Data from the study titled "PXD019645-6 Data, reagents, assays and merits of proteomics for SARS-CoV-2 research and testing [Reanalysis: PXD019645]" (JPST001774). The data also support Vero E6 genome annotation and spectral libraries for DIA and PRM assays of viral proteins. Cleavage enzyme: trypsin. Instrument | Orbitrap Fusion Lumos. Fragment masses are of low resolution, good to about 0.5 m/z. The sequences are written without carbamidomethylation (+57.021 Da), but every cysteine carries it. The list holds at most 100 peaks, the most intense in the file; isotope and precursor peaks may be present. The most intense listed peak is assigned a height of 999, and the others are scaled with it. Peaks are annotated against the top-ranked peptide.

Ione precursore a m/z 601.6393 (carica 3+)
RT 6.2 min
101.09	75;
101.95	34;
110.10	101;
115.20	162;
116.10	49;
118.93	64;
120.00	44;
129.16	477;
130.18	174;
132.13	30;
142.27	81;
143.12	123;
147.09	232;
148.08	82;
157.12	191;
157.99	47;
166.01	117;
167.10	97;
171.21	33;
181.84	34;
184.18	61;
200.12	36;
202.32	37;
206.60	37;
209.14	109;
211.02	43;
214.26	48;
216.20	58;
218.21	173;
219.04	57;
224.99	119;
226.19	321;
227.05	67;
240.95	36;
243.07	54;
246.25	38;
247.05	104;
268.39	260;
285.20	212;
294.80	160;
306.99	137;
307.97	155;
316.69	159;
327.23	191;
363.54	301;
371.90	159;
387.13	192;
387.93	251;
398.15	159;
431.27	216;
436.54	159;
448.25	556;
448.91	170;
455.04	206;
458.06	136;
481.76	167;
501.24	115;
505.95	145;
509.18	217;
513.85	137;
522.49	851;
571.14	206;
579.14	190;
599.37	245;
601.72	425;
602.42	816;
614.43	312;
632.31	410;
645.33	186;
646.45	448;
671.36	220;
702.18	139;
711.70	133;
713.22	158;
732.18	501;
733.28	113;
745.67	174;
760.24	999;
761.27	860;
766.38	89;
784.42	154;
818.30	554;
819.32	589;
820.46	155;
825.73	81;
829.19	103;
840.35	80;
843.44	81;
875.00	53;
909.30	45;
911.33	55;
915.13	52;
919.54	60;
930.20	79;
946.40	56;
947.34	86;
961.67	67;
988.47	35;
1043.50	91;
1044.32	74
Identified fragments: y1 = 147.09, y2 = 218.21, y6 = 646.45, y8 = 818.30, y9 = 946.40, y10 = 1043.50, y10²⁺ = 522.49, b2 = 285.20, b2²⁺ = 143.12, b3 = 448.25, b5 = 632.31, b5²⁺ = 316.69, b10²⁺ = 579.14, y1-H2O = 129.16, y2-H2O = 200.12, b3-NH3 = 431.27, b7-NH3 = 840.35, a1 = 101.09, b6 or y14²⁺ = 760.24, b15²⁺ or y15-H2O²⁺ = 829.19, y10 13C = 1044.32
ID: QRYPSQPQGDTVDLAK, medium / RQYPSQPQGDTVDLAK, very low
Observed mass: 1801.896 Da